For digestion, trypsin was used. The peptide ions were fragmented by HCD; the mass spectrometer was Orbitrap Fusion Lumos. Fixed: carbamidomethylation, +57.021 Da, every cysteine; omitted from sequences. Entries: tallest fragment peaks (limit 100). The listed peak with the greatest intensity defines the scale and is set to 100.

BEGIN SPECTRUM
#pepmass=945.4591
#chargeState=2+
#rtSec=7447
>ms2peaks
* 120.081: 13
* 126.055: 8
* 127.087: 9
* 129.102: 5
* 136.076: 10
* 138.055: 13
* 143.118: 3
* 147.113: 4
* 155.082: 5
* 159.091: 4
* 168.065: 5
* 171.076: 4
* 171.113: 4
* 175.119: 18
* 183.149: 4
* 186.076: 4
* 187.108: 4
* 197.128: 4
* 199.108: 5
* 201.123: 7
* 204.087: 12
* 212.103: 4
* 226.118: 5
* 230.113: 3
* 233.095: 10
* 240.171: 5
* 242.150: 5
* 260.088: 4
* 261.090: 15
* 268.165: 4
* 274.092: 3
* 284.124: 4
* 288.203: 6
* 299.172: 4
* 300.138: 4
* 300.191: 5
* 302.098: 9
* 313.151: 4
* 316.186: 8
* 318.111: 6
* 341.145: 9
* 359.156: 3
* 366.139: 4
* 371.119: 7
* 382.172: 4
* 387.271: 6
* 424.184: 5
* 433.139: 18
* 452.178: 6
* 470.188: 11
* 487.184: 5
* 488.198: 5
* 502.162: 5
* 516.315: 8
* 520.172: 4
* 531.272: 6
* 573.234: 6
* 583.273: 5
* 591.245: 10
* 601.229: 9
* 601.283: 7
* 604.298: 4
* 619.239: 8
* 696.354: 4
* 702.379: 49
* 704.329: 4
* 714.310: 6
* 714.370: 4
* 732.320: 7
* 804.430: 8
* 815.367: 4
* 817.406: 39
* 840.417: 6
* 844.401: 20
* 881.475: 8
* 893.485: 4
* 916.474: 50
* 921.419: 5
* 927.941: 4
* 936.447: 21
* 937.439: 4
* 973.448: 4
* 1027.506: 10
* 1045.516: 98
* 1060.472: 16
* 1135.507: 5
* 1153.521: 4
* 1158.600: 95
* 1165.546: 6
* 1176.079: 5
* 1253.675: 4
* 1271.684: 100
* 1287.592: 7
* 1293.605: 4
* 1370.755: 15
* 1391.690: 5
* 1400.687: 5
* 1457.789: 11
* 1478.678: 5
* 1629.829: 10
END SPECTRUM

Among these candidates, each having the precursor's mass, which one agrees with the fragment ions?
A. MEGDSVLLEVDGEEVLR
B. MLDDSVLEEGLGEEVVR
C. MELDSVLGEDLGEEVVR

A fits best. Matched fragment ions of the b and y series: 19 for A, 1 for B and 5 for C.

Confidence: 0.99
What each peak is:
y1: 175.119
int(SV): 187.108
a2: 233.095
int(GDS): 260.088
b2: 261.090
y2: 288.203
int(SVL): 300.191
int(EGD): 302.098
b3: 318.111
int(GDSV): 359.156
y3: 387.271
b4: 433.139
b5-H2O: 502.162
y4: 516.315
b5: 520.172
a6: 591.245
b6-H2O: 601.229
b6: 619.239
y6: 702.379
a7: 704.329
b7-H2O: 714.310
b7: 732.320
y7: 817.406
y8: 916.474
precursor-H2O²⁺: 936.447
y9-H2O: 1027.506
y9: 1045.516
y10: 1158.600
y11-H2O: 1253.675
y11: 1271.684
y12: 1370.755
y13: 1457.789
y15: 1629.829